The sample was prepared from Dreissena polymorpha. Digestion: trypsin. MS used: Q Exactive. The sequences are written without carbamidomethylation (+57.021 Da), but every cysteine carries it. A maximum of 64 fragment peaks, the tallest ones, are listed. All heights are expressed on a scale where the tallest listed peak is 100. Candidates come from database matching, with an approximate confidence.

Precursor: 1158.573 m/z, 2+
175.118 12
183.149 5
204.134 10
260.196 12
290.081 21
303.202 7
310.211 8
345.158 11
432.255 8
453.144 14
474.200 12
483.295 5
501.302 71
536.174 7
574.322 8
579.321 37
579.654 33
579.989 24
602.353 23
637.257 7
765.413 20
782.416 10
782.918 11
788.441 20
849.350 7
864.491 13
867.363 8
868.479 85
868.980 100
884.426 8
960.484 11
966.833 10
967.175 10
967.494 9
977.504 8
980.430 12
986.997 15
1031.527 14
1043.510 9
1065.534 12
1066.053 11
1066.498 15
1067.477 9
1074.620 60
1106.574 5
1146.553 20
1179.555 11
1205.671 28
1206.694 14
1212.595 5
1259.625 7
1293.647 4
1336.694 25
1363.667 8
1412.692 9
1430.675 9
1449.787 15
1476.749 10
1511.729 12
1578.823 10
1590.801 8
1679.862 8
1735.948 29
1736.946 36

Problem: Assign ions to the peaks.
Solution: 204.134 -> y2; 303.202 -> y3; 501.302 -> y5; 602.353 -> y6; 765.413 -> y7; 864.491 -> y8; 1074.620 -> y10; 1205.671 -> y11; 1336.694 -> y12; 1449.787 -> y13; 1578.823 -> y14; 1679.862 -> y15; 1066.498 -> y18 2+; 345.158 -> b3; 474.200 -> b4; 637.257 -> b5; 867.363 -> b7; 980.430 -> b8; 483.295 -> y5-H2O; 977.504 -> y17-H2O 2+; 849.350 -> b7-H2O; 310.211 -> int. PIV; 453.144 -> int. CEY; 574.322 -> int. PIVYT

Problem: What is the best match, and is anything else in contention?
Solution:
1) ALCEYTELMMPIVYTPTVGK [99%]

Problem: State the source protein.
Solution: Malic enzyme N-terminal domain-containing protein (DPMN_050876, A0A9D4CID9), residues 52 to 71.

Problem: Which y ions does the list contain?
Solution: y2, y3, y5, y6, y7, y8, y10, y11, y12, y13, y14, y15 and y18.